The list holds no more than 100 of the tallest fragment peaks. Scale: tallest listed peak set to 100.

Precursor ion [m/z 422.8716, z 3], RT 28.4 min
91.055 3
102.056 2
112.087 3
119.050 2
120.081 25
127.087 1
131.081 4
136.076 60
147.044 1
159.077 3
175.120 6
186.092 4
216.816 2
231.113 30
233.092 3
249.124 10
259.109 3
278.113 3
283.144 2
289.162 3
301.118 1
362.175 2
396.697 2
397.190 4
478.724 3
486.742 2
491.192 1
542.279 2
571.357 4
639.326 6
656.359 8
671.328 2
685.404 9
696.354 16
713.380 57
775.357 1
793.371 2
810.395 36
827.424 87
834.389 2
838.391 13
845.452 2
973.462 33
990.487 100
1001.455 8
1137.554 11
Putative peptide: EFYNGPNRNR
Chance of being right: 99%
Modifications: none | Molecular formula: C54H79N19O17 | Share of listed intensity explained: 81% | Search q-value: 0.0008 | Protein: Monocarboxylate transporter 5 (SLC16A4, O15374) | Organism: Homo sapiens
Identified fragments: 102.056 = a1, 112.087 = Imm-R-NH3, 120.081 = Imm-F, 136.076 = Imm-Y, 175.120 = y1, 249.124 = a2, 259.109 = b2-H2O, 278.113 = internal-YN, 289.162 = y2, 542.279 = y4-NH3, 639.326 = y5-NH3, 656.359 = y5, 696.354 = y6-NH3, 713.380 = y6, 810.395 = y7-NH3, 827.424 = y7, 973.462 = y8-NH3, 990.487 = y8, 1137.554 = y9

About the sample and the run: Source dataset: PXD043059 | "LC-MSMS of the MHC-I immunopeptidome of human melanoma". The specimen is from Homo sapiens. The sample: extract: MHC class I immunoprecipitated peptides. No protease was used to prepare these peptides. Source instrument: orbitrap.